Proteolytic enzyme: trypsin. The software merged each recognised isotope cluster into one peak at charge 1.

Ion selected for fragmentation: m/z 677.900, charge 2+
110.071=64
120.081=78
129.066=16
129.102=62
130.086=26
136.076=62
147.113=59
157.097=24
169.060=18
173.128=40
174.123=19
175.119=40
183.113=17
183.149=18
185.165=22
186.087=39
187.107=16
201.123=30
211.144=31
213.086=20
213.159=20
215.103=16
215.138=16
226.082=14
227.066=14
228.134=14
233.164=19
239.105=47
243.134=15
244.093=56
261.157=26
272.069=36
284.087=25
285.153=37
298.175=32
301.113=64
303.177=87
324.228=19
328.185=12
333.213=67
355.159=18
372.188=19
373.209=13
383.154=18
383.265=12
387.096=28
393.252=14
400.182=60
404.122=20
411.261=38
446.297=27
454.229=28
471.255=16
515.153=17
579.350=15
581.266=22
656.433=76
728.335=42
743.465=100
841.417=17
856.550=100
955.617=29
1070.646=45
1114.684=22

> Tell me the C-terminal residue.
The residue is lysine (K).

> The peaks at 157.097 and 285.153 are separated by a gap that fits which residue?
The residue mass of glutamine (Q) is 128.059, which matches the gap of 128.056.

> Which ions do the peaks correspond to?
a2	129.102
y1-NH3	130.086
y1	147.113
b2	157.097
b3	285.153
ISP internal	298.175
GQD internal	301.113
PLI internal	324.228
DVI internal	328.185
y3	333.213
a4	372.188
b4-NH3	383.154
b4	400.182
ISPL internal	411.261
y4	446.297
y6	656.433
y7	743.465
y8	856.550
y9	955.617
y10	1070.646

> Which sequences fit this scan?
VGQDVISPLISVK
Match confidence: confident, 99%

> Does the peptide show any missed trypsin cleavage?
The peptide contains none.

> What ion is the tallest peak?
The peak at m/z 856.550 is the ion y8, which here means the last 8 residues (ISPLISVK), charge 1+.